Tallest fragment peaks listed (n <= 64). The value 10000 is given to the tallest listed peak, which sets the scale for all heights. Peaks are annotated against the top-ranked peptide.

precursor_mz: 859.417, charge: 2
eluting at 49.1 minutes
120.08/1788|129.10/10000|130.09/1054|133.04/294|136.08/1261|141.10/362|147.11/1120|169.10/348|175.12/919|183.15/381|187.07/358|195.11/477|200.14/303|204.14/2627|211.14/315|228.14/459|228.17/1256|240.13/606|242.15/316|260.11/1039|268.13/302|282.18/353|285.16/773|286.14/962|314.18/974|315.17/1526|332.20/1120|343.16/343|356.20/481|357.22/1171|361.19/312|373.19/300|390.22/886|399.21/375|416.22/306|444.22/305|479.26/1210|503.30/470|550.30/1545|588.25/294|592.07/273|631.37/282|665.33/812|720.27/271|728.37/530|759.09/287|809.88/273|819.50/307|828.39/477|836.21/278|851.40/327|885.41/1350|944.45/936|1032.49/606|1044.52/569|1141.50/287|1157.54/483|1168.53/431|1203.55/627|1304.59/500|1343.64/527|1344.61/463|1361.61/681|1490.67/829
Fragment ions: 147.11 -> y1, 204.14 -> y2, 332.20 -> y3, 479.26 -> y4, 550.30 -> y5, 665.33 -> y6, 828.39 -> y7, 885.41 -> y8, 1032.49 -> y9, 1203.55 -> y11, 1304.59 -> y12, 1361.61 -> y13, 1490.67 -> y14, 809.88 -> y15++, 228.17 -> b2, 357.22 -> b3, 1168.53 -> b11, 129.10 -> y1-H2O, 130.09 -> y1-NH3, 314.18 -> y3-H2O, 315.17 -> y3-NH3, 1344.61 -> y13-NH3, 211.14 -> b2-NH3, 187.07 -> int EG, 120.08 -> F immonium, 136.08 -> Y immonium
Leading candidate: VKEGTGNFGYDAFQGK
Confidence: very strong
PTMs: none; Formula: C77H112N20O25; Cleavages seen: 14 of 15; Protein's organism: Kuenenia stuttgartiensis; Order taken from the database: G6-N7
Apparently also in the isolation window: VC(+57.02)LADNVTDVTESHR (2+, m/z 858.41): 175.12 -> y1, 260.11 -> b2, 373.19 -> b3, 399.21 -> y3, 728.37 -> y6, 944.45 -> y8

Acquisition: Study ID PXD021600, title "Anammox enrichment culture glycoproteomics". The study covers Candidatus Kuenenia stuttgartensis and Candidatus Brocadia sapporoensis. Bead-beating lysis, TCA precipitation, reduction/alkylation, trypsin digestion, HLB desalting, optional ZIC glycopeptide enrichment or in-gel digestion; nanoLC C18 on Q Exactive Plus, DDA top10 (MS2 17K or 140K resolution). Sample details: material: enrichment culture biomass. The protease here was trypsin. Ion dissociation was performed by HCD.